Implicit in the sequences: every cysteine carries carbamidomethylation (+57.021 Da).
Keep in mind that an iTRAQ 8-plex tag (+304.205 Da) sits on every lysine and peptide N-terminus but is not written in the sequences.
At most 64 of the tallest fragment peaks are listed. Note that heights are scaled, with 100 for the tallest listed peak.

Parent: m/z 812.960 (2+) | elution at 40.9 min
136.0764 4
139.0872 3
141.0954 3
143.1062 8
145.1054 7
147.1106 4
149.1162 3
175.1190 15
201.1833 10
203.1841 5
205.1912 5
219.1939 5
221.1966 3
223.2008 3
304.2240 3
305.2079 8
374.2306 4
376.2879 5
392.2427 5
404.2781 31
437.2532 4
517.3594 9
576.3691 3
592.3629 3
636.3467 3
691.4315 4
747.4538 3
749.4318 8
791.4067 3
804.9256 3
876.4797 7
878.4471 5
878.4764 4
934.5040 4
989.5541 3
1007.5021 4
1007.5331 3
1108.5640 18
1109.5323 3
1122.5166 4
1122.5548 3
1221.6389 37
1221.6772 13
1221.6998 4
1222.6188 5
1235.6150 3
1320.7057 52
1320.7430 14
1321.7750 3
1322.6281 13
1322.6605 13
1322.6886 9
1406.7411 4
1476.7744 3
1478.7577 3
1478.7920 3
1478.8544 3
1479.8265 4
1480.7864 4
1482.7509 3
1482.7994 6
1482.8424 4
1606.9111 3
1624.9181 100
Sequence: VLTEELYQAVR
ID confidence: 99%
Other contenders: none close
Mods: only the fixed ones; Formula: C66[13C]7H121N18[15N]O22; Explained intensity: 45%; Bond coverage: 7 of 10; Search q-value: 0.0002; Protein match: PYD and CARD domain containing (PYCARD, A0ABI7YZT8); Location: 140-150; Organism: Felis catus; Residues the ladder does not order: Y7-V10
Peak labels:
136.0764 4 imm. Y
139.0872 3 ?
141.0954 3 ?
143.1062 8 ?
145.1054 7 ?
147.1106 4 ?
149.1162 3 ?
175.1190 15 y1
201.1833 10 ?
203.1841 5 ?
205.1912 5 ?
219.1939 5 ?
221.1966 3 ?
223.2008 3 ?
304.2240 3 ?
305.2079 8 ?
374.2306 4 ?
376.2879 5 a1
392.2427 5 ?
404.2781 31 b1
437.2532 4 ?
517.3594 9 b2
576.3691 3 ?
592.3629 3 ?
636.3467 3 y5
691.4315 4 ?
747.4538 3 b4
749.4318 8 y6
791.4067 3 ?
804.9256 3 ?
876.4797 7 ?
878.4471 5 ?
878.4764 4 y7
934.5040 4 ?
989.5541 3 ?
1007.5021 4 y8
1007.5331 3 ?
1108.5640 18 y9
1109.5323 3 ?
1122.5166 4 ?
1122.5548 3 ?
1221.6389 37 y10
1221.6772 13 ?
1221.6998 4 ?
1222.6188 5 ?
1235.6150 3 ?
1320.7057 52 ?
1320.7430 14 ?
1321.7750 3 ?
1322.6281 13 ?
1322.6605 13 ?
1322.6886 9 ?
1406.7411 4 ?
1476.7744 3 ?
1478.7577 3 ?
1478.7920 3 ?
1478.8544 3 ?
1479.8265 4 ?
1480.7864 4 ?
1482.7509 3 ?
1482.7994 6 ?
1482.8424 4 ?
1606.9111 3 ?
1624.9181 100 precursor

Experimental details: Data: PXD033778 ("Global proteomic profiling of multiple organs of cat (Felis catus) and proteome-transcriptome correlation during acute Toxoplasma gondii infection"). The sample originates from Felis catus. The proteins were cleaved with trypsin. For these measurements the instrument was TripleTOF 5600.